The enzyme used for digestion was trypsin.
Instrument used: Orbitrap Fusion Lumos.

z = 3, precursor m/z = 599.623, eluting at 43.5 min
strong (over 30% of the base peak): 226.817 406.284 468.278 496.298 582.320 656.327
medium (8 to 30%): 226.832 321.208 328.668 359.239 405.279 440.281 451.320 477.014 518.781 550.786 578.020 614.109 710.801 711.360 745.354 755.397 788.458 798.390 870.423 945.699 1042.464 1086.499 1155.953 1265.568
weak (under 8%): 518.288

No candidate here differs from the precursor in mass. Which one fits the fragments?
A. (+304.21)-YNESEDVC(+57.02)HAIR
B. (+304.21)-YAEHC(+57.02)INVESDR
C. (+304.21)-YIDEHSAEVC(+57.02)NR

A, that is, (+304.21)-YNESEDVC(+57.02)HAIR.

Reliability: secure
Assignments: 656.327 (y(5)), 582.320 (b(2)), 468.278 (b(1)), 496.298 (y(4)), 870.423 (y(7)), 1042.464 (b(6)), 755.397 (y(6)), 711.360 (b(3)), 1086.499 (y(9)), 359.239 (y(3)), 798.390 (b(4)), 328.668 (y(5)++), 440.281 (a(1)), 710.801 (b(9)-H2O++)